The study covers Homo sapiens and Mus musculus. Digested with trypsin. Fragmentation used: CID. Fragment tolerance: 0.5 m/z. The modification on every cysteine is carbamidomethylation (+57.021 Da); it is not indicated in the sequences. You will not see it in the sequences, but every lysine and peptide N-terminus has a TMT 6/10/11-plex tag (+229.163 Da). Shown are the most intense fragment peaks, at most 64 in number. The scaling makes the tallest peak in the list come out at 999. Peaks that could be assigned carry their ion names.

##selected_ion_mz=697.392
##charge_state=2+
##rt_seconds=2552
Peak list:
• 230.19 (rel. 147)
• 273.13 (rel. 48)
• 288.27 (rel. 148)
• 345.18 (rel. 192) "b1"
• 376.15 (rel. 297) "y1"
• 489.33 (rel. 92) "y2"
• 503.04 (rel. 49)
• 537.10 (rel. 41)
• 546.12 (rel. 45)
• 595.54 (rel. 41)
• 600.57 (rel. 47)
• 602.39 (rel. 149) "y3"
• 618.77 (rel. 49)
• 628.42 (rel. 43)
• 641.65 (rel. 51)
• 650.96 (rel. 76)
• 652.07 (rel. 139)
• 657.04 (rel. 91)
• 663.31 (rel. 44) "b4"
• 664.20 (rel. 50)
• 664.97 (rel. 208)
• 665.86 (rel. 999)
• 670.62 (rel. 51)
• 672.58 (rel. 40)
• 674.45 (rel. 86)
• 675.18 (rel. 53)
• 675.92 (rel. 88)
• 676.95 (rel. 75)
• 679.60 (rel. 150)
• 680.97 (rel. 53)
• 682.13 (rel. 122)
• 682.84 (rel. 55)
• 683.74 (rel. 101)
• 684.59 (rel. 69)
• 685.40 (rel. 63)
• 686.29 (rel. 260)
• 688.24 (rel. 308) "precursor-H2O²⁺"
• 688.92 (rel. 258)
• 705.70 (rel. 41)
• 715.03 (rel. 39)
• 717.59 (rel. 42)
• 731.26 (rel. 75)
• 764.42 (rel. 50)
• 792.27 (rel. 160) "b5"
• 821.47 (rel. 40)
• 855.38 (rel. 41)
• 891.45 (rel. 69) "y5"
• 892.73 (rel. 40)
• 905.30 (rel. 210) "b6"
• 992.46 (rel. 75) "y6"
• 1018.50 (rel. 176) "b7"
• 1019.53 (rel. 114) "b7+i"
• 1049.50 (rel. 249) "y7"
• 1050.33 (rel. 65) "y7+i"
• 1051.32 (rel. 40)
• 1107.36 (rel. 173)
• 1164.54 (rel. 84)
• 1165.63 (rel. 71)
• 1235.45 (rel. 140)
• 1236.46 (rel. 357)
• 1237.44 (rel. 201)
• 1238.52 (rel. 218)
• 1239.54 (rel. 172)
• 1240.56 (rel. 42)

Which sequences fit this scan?
DGTCELLK [99%]

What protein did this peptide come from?
Aprataxin (Aptx, Q7TQC5, Mus musculus), residues 307 to 314.